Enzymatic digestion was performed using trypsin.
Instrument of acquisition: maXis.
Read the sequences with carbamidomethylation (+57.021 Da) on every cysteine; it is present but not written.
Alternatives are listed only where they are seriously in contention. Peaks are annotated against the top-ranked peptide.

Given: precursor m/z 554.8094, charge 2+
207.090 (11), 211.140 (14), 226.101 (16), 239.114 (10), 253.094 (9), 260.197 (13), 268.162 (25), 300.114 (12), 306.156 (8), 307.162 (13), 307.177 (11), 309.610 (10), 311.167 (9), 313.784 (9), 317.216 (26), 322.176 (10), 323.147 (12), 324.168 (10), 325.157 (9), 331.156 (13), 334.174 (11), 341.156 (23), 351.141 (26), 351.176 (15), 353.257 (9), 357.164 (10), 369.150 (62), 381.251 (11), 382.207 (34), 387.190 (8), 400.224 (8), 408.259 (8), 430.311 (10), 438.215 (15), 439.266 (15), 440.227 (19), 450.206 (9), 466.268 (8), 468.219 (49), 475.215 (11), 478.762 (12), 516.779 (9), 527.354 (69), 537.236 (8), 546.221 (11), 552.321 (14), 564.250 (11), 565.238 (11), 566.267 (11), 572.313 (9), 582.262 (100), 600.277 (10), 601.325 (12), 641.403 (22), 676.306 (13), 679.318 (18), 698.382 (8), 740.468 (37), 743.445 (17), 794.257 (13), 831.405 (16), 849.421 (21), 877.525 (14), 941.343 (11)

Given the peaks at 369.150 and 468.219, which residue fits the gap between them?
A gap of 99.069 fits valine (V), residue mass 99.068.

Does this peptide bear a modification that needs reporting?
No, nothing to report.

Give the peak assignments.
260.20 → y2
317.22 → y3
527.35 → y5
641.40 → y6
740.47 → y7
877.53 → y8
439.27 → y8++
369.15 → b4
468.22 → b5
582.26 → b6
679.32 → b7
849.42 → b9
351.14 → b4-H2O
450.21 → b5-H2O
564.25 → b6-H2O
565.24 → b6-NH3
331.16 → b7-H2O++
831.41 → b9-H2O
341.16 → a4
440.23 → a5
306.16 → int. SHV-H2O
324.17 → int. SHV
351.18 → int. HVN
381.25 → int. PLGI
382.21 → int. NPLG

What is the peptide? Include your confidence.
{"SGSHVNPLGIK": "99%"}

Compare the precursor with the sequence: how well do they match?
Calculated m/z 554.8091 implies an error of +0.5 ppm.

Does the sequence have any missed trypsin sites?
Zero missed sites.

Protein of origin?
tRNA (guanine(26)-N(2))-dimethyltransferase 1 (At5g15810, Q9LFU5), residues 443 to 453; it is shared, with other genes numbering 3.